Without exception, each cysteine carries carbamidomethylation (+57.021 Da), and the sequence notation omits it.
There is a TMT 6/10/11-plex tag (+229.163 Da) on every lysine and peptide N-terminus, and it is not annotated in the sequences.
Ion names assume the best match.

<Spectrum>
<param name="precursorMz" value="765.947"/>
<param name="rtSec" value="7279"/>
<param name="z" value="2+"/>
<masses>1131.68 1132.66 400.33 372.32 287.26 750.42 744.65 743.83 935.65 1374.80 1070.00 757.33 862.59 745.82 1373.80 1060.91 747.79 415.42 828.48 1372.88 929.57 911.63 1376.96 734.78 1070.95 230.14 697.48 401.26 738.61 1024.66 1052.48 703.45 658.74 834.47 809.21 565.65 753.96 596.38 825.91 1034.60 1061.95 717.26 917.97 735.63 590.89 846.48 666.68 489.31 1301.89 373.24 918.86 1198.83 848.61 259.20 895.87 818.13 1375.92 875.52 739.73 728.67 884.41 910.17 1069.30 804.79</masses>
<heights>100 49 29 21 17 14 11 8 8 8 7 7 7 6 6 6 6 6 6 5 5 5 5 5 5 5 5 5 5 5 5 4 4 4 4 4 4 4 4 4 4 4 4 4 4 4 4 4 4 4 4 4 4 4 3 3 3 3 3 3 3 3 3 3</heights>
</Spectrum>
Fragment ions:
y5	489.31
y7	703.45
y8	834.47
y9	935.65
y10	1034.60
y11	1131.68
b1	287.26
b2	400.33
b4	596.38
b5	697.48
b6	828.48
b7	929.57
b10	1198.83
b7-H2O	911.63
b8-H2O	1024.66
a2	372.32
b2 M+1	401.26
y11 M+1	1132.66
Call: GIPVTMTIGVGTR
Conf.: 0.99
Elemental formula: C64[13C]4H120N17[15N]O19S | Calculated monoisotopic mass: 1529.8802 Da | Intensity explained: 56% | Source protein: E3 ubiquitin-protein ligase RNF149 (RNF149, Q8NC42) | Taxon: Homo sapiens | Order taken from the database: G9-V10, G11-R13

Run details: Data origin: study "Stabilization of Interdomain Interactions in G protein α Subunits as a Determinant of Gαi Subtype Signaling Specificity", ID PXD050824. In terms of species, the sample is from Homo sapiens. Peptides were generated by digestion with trypsin. MS instrument: Orbitrap Fusion | fragmentation: CID. Fragment tolerance: 0.5 m/z.